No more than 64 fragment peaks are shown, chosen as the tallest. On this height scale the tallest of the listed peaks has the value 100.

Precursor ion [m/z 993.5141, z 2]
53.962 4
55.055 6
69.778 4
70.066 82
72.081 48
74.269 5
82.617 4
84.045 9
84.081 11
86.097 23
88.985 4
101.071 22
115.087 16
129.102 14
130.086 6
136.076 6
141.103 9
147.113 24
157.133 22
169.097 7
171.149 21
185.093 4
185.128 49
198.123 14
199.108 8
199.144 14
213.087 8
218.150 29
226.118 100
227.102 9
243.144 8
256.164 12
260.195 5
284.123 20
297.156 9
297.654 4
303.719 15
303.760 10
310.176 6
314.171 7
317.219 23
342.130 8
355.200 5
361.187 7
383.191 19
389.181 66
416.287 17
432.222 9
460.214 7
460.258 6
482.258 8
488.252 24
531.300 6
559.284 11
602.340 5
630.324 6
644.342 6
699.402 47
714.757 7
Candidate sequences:
* AIAPQYVSDDQVPADVVAK - near certain, 99%
Monoisotopic mass: 1985.0106 Da | Precursor error: +1.5 ppm | Cleavages seen: 8 of 18 | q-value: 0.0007 | Protein: Elongation factor Ts (tsf, A0A3F3GZQ5) | Position in protein: 187-205 | Organism: Fructobacillus tropaeoli | Cleavage: one end was not made by the enzyme | Stretches of unproven order: A1-I2, P4-Y6, V7-V12, P13-D15
Marked peaks: int(PQ) (226.118), Imm-P (70.066), int(PQY) (389.181), b2 (185.128), Imm-V (72.081), y7 (699.402), y2 (218.150), int(PQYV) (488.252), y1 (147.113), y3 (317.219), Imm-L/I (86.097), a2 (157.133), Imm-Q (101.071), int(VV-CO) (171.149), int(PAD) (284.123), int(VPAD) (383.191), y4 (416.287), int(PQ-CO) (198.123), int(VV) (199.144), y1-H2O (129.102), b3 (256.164), Imm-K-NH3 (84.081), int(AP-CO) (141.103), Imm-Q-NH3 (84.045), int(APQ) (297.156), int(PADVV) (482.258), int(AP) (169.097), int(DVV) (314.171), y1-NH3 (130.086), Imm-Y (136.076), b6 (644.342)

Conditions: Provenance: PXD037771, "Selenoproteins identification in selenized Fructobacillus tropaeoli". The biological material was derived from Fructobacillus tropaeoli. Experimental condition: strain: CRL 2034; material: cell-free extract; medium: MRSf; time: 24 h growth; extract: size-exclusion chromatography selenium peak fraction, trypsin digest. The protease used was trypsin. Instrument: Q Exactive HF; fragmentation: HCD.